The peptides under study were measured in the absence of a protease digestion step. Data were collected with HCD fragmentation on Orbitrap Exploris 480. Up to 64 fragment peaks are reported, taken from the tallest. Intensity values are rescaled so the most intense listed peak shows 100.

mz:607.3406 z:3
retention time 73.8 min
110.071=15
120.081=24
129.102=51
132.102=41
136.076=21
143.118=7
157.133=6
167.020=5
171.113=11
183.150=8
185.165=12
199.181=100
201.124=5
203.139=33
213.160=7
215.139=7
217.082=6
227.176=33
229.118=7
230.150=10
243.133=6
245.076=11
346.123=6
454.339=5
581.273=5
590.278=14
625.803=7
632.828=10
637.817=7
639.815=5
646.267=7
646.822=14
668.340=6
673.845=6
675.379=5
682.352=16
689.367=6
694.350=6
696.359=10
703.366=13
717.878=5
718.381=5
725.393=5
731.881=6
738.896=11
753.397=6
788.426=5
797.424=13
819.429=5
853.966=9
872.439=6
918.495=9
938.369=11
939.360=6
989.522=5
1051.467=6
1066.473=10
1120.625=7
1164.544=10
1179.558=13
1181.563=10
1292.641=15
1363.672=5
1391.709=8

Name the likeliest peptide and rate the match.
ILDETKGDYEKILVAL
Match probability: 99%
Not ruled out: n/a

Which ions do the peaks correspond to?
| m/z | ion |
|---|---|
| 132.102 | y1 |
| 136.076 | Imm-Y |
| 143.118 | int VA-CO |
| 171.113 | int VA |
| 185.165 | int LV-CO |
| 199.181 | a2 |
| 201.124 | int LD-CO |
| 203.139 | y2 |
| 213.160 | int LV |
| 217.082 | int DE-CO |
| 227.176 | b2 |
| 229.118 | int LD |
| 230.150 | int TK |
| 245.076 | int DE |
| 346.123 | int DET |
| 454.339 | int KILV |
| 637.817 | b11-H2O^2+ |
| 646.822 | b11^2+ |
| 703.366 | b12^2+ |
| 788.426 | y14-H2O^2+ |
| 797.424 | y14^2+ |
| 853.966 | y15^2+ |
| 872.439 | b8 |
| 1120.625 | y10 |
| 1164.544 | b10 |
| 1292.641 | b11 |